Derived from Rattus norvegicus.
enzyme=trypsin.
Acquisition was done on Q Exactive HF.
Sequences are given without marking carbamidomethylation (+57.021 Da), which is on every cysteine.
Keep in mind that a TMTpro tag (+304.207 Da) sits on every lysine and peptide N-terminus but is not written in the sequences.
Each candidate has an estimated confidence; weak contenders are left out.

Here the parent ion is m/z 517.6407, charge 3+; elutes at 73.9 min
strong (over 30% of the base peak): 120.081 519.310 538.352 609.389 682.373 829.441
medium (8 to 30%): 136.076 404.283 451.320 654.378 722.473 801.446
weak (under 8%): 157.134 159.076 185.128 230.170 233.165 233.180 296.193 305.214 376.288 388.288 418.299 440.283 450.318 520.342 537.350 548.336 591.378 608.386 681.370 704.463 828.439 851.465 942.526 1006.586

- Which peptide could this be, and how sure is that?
  VDYFIASK
Assignment confidence: 99%

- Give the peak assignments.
  imm F 120.08 | imm Y 136.08 | int. IA-CO 157.13 | int. AS 159.08 | int. IA 185.13 | y3-H2O(2+) 296.19 | cleaved tag 305.21 | a1 376.29 | b1 404.28 | y1 451.32 | b2 519.31 | y2-H2O 520.34 | y2 538.35 | y3-H2O 591.38 | y3 609.39 | a3 654.38 | b3 682.37 | y4-H2O 704.46 | y4 722.47 | a4 801.45 | b4 829.44 | b5 942.53

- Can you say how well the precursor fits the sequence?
  The error is +0.1 ppm, given a calculated m/z of 517.6407.

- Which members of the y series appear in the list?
  y1, y2, y3 and y4.